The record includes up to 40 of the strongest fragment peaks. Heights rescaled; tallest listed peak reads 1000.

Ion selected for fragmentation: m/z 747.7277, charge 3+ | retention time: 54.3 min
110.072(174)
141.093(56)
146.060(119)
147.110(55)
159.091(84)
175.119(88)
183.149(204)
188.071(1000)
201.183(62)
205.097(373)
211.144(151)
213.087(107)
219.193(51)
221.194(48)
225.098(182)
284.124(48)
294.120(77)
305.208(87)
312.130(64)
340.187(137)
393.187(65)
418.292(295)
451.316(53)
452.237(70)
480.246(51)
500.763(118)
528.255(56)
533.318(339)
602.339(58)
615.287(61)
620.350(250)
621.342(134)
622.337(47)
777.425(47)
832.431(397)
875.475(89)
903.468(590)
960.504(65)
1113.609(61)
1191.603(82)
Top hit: (+304.21)-IDSPDAPLEGTIISHSVW - secure
Mods: an iTRAQ 8-plex tag on the N-terminus
Theoretical neutral mass: 2240.1632 Da
Matched intensity: 63%
Backbone bonds with an ion: 9 of 17
Precursor neutral mass: 2240.161 Da
Specificity: one end was not made by the enzyme
Identified fragments: 110.072 immonium H, 159.091 immonium W, 183.149 int PL-CO, 205.097 y1, 211.144 int PL, 213.087 int PD, 225.098 int SH, 284.124 int PDA, 294.120 int SHS-H2O, 312.130 int SHS, 340.187 int PLE, 418.292 b1, 528.255 y4, 533.318 b2, 602.339 b3-H2O, 615.287 y5, 620.350 b3, 832.431 b5, 875.475 a6, 903.468 b6, 960.504 b16-H2O++, 1113.609 b8

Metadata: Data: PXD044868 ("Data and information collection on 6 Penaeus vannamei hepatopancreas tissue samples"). Organism(s): Penaeus vannamei. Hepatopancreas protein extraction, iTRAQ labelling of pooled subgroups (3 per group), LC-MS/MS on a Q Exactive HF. Sample conditions: material: hepatopancreas; treatment: white spot syndrome virus infection; time: 12 h post infection. The proteins had been digested by trypsin. The measurements were made on Q Exactive HF.